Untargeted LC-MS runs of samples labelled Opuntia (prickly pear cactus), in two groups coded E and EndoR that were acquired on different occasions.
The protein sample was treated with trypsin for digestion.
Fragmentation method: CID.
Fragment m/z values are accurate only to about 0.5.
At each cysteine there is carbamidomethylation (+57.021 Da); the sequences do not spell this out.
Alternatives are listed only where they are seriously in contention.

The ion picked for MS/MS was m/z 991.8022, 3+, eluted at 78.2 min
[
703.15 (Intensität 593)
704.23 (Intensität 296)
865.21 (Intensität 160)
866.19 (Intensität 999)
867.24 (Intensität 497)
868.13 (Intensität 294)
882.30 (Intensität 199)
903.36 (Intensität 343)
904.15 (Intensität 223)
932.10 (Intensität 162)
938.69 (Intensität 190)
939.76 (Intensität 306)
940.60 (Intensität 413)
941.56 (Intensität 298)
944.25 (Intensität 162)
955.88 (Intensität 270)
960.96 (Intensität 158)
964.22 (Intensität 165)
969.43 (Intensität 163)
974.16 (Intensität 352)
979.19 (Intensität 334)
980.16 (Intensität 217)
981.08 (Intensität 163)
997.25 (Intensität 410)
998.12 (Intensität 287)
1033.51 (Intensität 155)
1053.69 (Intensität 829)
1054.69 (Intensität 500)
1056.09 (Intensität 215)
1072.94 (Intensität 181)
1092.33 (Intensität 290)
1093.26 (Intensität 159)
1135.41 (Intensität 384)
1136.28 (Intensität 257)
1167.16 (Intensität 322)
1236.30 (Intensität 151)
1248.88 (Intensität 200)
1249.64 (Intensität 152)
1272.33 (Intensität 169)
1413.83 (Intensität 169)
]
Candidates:
1. WNYDGSSTGQAPGEDSEVILYPQAIFK with an M+1 precursor (confidence 85%)
PTMs: none | Share of listed intensity explained: 59% | Measured neutral mass: 2972.385 Da (M+1 peak)
Peak assignments:
- 703.15: y(6)
- 704.23: y(6) iso1
- 866.19: y(7)
- 867.24: y(7) iso1
- 882.30: b(17)-H2O++
- 903.36: y(16)++
- 938.69: y(17)++
- 940.60: b(18)++
- 979.19: y(8)
- 980.16: y(8) iso1
- 997.25: b(19)++
- 1053.69: b(20)++
- 1072.94: y(20)-H2O++
- 1092.33: y(9)
- 1093.26: y(9) iso1
- 1135.41: b(21)++
- 1167.16: b(11)
- 1236.30: a(12)
- 1413.83: b(26)++